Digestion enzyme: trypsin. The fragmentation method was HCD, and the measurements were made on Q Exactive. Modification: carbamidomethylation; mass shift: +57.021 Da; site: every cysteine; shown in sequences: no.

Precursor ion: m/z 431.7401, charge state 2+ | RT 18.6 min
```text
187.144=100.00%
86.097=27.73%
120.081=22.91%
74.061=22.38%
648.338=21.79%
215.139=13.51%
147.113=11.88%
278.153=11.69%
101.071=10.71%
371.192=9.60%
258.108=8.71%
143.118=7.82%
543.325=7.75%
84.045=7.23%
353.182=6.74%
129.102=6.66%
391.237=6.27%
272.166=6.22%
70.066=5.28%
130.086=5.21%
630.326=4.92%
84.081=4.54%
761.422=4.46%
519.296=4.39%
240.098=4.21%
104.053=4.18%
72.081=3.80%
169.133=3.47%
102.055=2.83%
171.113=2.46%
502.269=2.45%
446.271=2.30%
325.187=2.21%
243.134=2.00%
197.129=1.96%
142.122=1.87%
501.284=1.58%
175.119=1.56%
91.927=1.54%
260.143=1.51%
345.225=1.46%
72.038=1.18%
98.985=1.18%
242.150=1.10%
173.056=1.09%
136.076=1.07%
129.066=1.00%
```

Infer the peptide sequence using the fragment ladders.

At charge 2+, a precursor m/z of 431.7401 gives a neutral mass of 861.466 Da.

The y series is read from the C-terminus and starts from water plus a proton (19.018):
y1 147.113: +128.095 = K
y2 278.153: +131.040 = M
y3 391.237: +113.084 = L/I
y4 519.296: +128.059 = Q
y5 648.338: +129.042 = E
y6 761.422: +113.084 = L/I
From the last y ion up to MH+: 101.05 = T

Assigned peptide TLEQLMK, theoretical mass 861.463 Da. Caveat: nothing in these steps tells L from I.

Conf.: confident, 99%
Identified fragments: 187.144 (a2), 86.097 (Imm-L/I), 74.061 (a1), 648.338 (y5), 215.139 (b2), 147.113 (y1), 278.153 (y2), 101.071 (Imm-Q), 371.192 (int. LEQ), 258.108 (int. EQ), 84.045 (Imm-E-H2O), 353.182 (int. LEQ-H2O), 129.102 (y1-H2O), 391.237 (y3), 130.086 (y1-NH3), 630.326 (y5-H2O), 84.081 (Imm-K-NH3), 761.422 (y6), 519.296 (y4), 240.098 (int. EQ-H2O), 104.053 (Imm-M), 102.055 (Imm-E), 502.269 (y4-NH3), 243.134 (int. LE), 197.129 (b2-H2O), 501.284 (y4-H2O), 260.143 (y2-H2O), 242.150 (int. QL)